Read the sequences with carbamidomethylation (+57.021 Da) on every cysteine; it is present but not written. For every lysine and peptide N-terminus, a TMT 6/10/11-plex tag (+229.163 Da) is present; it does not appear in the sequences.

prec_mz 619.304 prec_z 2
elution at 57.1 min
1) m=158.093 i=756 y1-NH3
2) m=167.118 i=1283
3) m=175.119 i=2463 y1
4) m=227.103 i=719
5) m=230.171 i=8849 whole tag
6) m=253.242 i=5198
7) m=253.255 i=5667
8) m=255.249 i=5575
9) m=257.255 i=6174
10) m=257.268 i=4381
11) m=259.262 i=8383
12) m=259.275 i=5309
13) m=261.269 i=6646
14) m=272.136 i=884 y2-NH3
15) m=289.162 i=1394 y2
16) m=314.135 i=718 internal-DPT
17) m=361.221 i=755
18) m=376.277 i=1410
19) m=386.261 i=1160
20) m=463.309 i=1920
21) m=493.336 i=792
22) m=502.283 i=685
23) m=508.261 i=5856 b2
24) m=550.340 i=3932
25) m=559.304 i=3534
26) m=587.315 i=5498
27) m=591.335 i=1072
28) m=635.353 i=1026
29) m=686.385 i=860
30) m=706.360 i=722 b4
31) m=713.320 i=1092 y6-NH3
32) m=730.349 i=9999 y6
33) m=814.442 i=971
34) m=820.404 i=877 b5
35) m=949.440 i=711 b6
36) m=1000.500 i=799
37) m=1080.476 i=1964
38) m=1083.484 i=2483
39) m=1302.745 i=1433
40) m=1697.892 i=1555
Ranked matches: {"YDPTNENR": "very strong, 99%"}
PTMs: only the fixed ones
Calculated mass: 1236.5938 Da
Intensity explained: 30%
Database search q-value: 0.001
Source protein: Proprotein convertase subtilisin/kexin type 5 (MGAL_10B076407, A0A8B6DSJ3)
Residues: 171-178
Measured neutral mass: 1236.593 Da

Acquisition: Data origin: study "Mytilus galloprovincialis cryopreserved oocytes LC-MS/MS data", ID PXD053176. This one is from Mytilus galloprovincialis. Protein digestion was performed with trypsin. Source instrument: LTQ Orbitrap Elite.